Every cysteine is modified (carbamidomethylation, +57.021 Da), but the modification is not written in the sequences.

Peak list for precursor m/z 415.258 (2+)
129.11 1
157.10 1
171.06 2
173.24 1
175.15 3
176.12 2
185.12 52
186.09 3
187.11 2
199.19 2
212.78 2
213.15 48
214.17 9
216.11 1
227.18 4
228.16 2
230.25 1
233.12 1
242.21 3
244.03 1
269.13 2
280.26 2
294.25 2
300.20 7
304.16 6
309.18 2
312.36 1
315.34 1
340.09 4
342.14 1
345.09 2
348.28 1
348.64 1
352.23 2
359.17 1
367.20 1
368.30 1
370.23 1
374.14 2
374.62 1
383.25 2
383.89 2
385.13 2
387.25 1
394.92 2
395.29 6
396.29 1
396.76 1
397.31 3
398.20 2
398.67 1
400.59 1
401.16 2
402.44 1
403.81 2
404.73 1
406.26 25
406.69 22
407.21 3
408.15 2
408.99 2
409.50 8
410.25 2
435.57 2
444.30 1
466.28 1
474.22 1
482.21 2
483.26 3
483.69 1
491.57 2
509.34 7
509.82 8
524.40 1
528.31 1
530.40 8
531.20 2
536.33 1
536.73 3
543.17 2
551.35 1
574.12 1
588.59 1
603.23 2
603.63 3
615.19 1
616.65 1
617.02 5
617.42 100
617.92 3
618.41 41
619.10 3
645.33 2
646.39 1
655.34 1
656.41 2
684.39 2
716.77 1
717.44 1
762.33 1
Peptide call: LVSLLER (0.80)
Assigned peaks: 175.15 (y1), 185.12 (a2), 213.15 (b2), 300.20 (b3), 304.16 (y2), 395.29 (b4-H2O), 396.29 (b4-H2O M+1), 406.26 (precursor-H2O(2+)), 530.40 (y4), 531.20 (y4 M+1), 617.42 (y5)

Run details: Material from Prymnesium parvum was analysed. Peptides were generated by digestion with trypsin. Instrument and fragmentation method: Orbitrap Fusion, CID. Fragment masses are of low resolution, good to about 0.5 m/z.